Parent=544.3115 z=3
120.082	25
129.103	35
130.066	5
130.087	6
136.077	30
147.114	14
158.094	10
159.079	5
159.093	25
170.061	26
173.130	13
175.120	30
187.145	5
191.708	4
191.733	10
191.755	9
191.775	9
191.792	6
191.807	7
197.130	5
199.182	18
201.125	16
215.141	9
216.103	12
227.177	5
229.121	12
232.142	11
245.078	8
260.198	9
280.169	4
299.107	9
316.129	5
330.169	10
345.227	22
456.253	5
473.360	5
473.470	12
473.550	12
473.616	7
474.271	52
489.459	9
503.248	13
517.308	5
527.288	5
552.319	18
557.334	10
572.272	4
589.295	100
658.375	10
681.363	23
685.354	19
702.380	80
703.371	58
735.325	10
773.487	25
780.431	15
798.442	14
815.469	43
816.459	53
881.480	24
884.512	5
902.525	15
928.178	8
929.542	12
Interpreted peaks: [(175.120, "y1"), (232.142, "y2"), (345.227, "y3"), (474.271, "y4"), (589.295, "y5"), (702.380, "y6"), (815.469, "y7"), (159.079, "b2"), (503.248, "b5"), (703.371, "b7"), (816.459, "b8"), (929.542, "b9"), (158.094, "y1-NH3"), (456.253, "y4-H2O"), (229.121, "y4-NH3(2+)"), (572.272, "b6-H2O"), (685.354, "b7-H2O"), (798.442, "b8-H2O"), (173.130, "int. SL-CO"), (199.182, "int. LI-CO"), (201.125, "int. SL"), (227.177, "int. LI"), (245.078, "int. DE")]
Candidates:
1. SATKDSLIIIDELGR (almost certain)
Modified residues: none
Error: +11.6 ppm
Backbone bonds with an ion: 10 of 14
Source protein: DNA mismatch repair protein Msh2 (MSH2, P43246)
Protein positions: 738-752
Organism: Homo sapiens
Order taken from the database: S1-A2, T3-D5, S6-L7

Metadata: The sample was sourced from Homo sapiens. Experimental condition: strain: HEK293T; material: cells; treatment: untreated; extract: tandem affinity purification (streptavidin and S-protein beads). Peptides were generated by digestion with trypsin. The spectra come from Q Exactive, and fragmentation was by HCD.